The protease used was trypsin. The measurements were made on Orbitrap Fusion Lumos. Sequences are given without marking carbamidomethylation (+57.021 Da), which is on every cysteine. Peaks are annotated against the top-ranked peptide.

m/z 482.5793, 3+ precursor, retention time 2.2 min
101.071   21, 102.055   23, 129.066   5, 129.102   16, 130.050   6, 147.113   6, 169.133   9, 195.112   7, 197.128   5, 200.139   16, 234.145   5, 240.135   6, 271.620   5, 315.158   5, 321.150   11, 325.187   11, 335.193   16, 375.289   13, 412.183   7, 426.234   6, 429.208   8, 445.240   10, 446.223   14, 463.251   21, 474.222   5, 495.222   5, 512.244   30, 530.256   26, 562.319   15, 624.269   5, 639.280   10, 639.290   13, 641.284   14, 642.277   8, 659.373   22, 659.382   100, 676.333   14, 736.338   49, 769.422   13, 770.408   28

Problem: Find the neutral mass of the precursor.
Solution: Multiplying (m/z − 1.00728) by 3 gives a neutral mass of 1444.716 Da.

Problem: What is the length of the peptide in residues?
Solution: Peptide length = 13 residues.

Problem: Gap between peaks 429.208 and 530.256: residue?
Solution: The separation is 101.048, consistent with threonine (T) at residue mass 101.048.

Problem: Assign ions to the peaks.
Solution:
147.113 y1+ +K
234.145 y2+ +S
335.193 y3+ +T
463.251 y4+ +Q
562.319 y5+ +V
659.373 y6+ +P
429.208 b4+
530.256 b5+ +T
129.102 y1-H2O+
445.240 y4-H2O+
446.223 y4-NH3+
769.422 y7-H2O+
770.408 y7-NH3+
240.135 b2-H2O+
412.183 b4-NH3+
512.244 b5-H2O+
641.284 b6-H2O+
642.277 b6-NH3+
321.150 b6-H2O++
169.133 internal PV-CO
197.128 internal PV
325.187 internal QPV
426.234 internal PVQT
101.071 imm. Q
102.055 imm. E

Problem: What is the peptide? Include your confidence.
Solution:
1. KEGNTEQPVQTSK: confident

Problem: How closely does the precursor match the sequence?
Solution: Theoretical m/z = 482.5792, thus error = +0.2 ppm.